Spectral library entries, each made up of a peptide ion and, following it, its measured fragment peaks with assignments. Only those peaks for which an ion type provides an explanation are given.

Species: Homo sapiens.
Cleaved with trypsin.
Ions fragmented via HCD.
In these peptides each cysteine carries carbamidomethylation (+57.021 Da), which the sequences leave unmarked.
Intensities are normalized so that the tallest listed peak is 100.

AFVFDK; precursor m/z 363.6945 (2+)
120.081	100 immonium F
129.102	9 y1-H2O
130.086	9 y1-NH3
147.112	21 y1
191.118	91 a2
219.112	23 b2
219.149	23 int FV-CO
247.144	4 int FV
262.140	57 y2
409.207	56 y3
508.276	83 y4
655.344	23 y5
Estimated probability: 98%

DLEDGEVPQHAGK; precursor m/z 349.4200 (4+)
110.072	31 immonium H
129.103	100 y1-H2O
130.087	28 y1-NH3
147.114	26 y1
186.125	15 y2-H2O
201.125	78 a2
204.136	17 y2
229.120	18 b2
266.127	14 int HAG
275.173	25 y3
284.089	6 int EDG-H2O
302.101	15 int EDG
319.179	5 y6^2+
363.181	15 int PQH
394.225	7 y4-H2O
412.233	35 y4
491.238	10 int PQHAG
512.205	5 b5-H2O
523.264	29 y5-NH3
540.294	18 y5
637.344	6 y6
641.246	6 b6-H2O
Estimated probability: 99%